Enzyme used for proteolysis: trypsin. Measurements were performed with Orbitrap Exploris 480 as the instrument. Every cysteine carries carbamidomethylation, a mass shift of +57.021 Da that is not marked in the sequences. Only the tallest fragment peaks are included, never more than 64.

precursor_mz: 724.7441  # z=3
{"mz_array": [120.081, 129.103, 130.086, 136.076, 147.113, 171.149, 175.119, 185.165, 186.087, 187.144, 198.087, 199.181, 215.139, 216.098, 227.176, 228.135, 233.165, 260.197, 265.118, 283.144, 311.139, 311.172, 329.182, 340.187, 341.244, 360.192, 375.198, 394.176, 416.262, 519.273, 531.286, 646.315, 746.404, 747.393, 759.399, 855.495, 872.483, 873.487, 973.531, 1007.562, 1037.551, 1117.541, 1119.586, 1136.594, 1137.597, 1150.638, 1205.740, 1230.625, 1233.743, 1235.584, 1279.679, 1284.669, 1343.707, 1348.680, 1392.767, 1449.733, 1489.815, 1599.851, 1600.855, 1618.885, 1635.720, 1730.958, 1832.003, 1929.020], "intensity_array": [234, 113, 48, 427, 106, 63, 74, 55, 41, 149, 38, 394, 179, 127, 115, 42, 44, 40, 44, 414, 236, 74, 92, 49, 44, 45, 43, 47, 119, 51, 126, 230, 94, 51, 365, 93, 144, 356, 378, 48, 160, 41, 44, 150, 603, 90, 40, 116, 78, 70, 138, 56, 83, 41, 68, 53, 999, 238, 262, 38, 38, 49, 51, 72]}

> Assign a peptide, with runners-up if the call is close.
{"IINTLQPLEIYKEEDIIK": "99%"}

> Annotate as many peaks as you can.
129.103 is y(1)-H2O | 130.086 is y(1)-NH3 | 136.076 is Y immonium | 147.113 is y(1) | 187.144 is y(3) 2+ | 198.087 is internal NT-H2O | 199.181 is a(2) | 215.139 is internal TL | 216.098 is internal NT | 227.176 is b(2) | 228.135 is internal IN | 260.197 is y(2) | 311.172 is internal INT-H2O | 329.182 is internal INT | 340.187 is internal PLE | 973.531 is y(16) 2+ | 1037.551 is y(8) | 1150.638 is y(9) | 1279.679 is y(10) | 1392.767 is y(11) | 1489.815 is y(12) | 1599.851 is y(13)-H2O | 1600.855 is y(13)-NH3 | 1730.958 is y(14) | 1832.003 is y(15) | 1929.020 is y(16)-NH3

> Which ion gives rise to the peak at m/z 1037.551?
The m/z 1037.551 peak is y(8), meaning the last 8 residues (YKEEDIIK), charge 1+.

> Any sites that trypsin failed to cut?
Yes, 1: after K12.